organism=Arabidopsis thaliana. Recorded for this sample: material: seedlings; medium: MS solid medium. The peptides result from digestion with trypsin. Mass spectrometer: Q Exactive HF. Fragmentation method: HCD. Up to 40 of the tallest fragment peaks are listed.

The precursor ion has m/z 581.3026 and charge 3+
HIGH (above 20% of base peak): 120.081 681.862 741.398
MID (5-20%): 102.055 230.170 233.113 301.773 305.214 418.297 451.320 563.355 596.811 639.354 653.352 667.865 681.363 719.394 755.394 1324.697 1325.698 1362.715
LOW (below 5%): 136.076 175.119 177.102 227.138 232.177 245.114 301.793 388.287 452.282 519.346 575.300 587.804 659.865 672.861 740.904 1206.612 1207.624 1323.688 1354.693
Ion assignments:
mz,ion
102.06,imm. E
120.08,imm. F
233.11,y2
305.21,tag ion
418.30,b1
519.35,a2
575.30,parent-H2O+++
587.80,b8-H2O++
596.81,b8++
653.35,b9++
672.86,b10-H2O++
681.86,b10++
719.39,b4
755.39,b11++
1362.72,b10
Best candidate: [+304.2071]-LEGDRESTLGFVD [99%]
Formula: C69[13C]7H121N17[15N]2O27
Mass error: +0.3 ppm
Intensity explained: 62%
Source protein: Ribulose bisphosphate carboxylase large chain (rbcL, O03042)
Taxon: Arabidopsis thaliana